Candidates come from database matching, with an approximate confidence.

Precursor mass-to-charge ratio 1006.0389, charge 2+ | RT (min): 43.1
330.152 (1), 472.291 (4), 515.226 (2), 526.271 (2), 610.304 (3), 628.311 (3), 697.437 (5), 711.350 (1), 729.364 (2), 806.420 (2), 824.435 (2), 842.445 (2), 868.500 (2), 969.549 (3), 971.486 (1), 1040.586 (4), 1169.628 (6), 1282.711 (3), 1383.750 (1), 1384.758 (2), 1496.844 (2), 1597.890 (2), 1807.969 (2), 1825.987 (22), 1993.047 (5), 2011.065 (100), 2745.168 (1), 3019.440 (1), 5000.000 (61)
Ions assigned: prec at 2011.065, y17 at 1825.987, y11 at 1169.628, y6 at 697.437, y10 at 1040.586, y4 at 472.291, y9 at 969.549, y12 at 1282.711, b6 at 628.311, b6-H2O at 610.304, y8 at 868.500, b7 at 729.364, y17-H2O at 1807.969, y15 at 1597.890, y14 at 1496.844, b8-H2O at 824.435, y13 M+1 at 1384.758, b5 at 515.226, b8 at 842.445, b9 at 971.486, y13 at 1383.750, b7-H2O at 711.350
Peptide candidates:
1. GQPMTLTIEATGNPKPTVR, probability 0.99
Modifications: none; Molecular formula: C86H147N25O28S; Monoisotopic mass: 2010.0568 Da; Precursor mass error: +3.2 ppm; Intensity explained: 70%; Order taken from the database: G1-Q2, P3-M4, G12-N13, P14-K15, P16-R19

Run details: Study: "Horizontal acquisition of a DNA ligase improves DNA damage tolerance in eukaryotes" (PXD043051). The material is from Adineta vaga. The proteins had been digested by trypsin. Instrument used: timsTOF Pro.